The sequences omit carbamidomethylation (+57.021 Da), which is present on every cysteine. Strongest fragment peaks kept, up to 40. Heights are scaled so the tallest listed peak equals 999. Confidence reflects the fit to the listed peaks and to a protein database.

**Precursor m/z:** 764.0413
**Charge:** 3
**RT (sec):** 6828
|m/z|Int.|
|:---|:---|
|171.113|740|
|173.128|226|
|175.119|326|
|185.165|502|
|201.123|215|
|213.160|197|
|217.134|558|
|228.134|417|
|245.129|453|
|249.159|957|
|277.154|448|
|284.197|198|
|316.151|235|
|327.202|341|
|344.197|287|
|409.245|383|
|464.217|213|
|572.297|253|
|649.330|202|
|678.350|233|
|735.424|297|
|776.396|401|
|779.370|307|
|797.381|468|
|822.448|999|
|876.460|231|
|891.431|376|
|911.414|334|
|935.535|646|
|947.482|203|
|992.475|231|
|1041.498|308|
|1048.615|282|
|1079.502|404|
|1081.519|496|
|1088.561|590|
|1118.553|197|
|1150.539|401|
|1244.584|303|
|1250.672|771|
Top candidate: IGFGSTAYPFVASTDGFYYVK (prob. 99%)
Mods: none; Formula: C111H152N22O31; Monoisotopic mass: 2289.0994 Da; Error: +1.2 ppm; Matched intensity: 28%; Bond coverage: 9 of 20; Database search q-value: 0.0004; Residues whose order the peaks leave open: I1-G2, F3-Y8, P9-F10, G16-Y18, Y19-K21
What each peak is: 171.113 [b2], 344.197 [internal PFV], 409.245 [y3], 776.396 [y6], 779.370 [b8-H2O], 797.381 [b8], 891.431 [y7], 992.475 [y8], 1041.498 [b10], 1079.502 [y9], 1150.539 [y10]

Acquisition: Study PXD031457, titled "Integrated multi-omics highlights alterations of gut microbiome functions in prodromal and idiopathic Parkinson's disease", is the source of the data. Fecal proteins reduced (DTT), alkylated (iodoacetamide), SP3 bead clean-up, trypsin digestion, two peptide elution fractions; nanoLC on Acclaim PepMap C18 coupled via TriVersa NanoMate to Q Exactive HF, full MS 350-1550 m/z at 120,000 resolution, label-free. Proteins were proteolysed with trypsin. The experiment used Q Exactive HF as its mass spectrometer.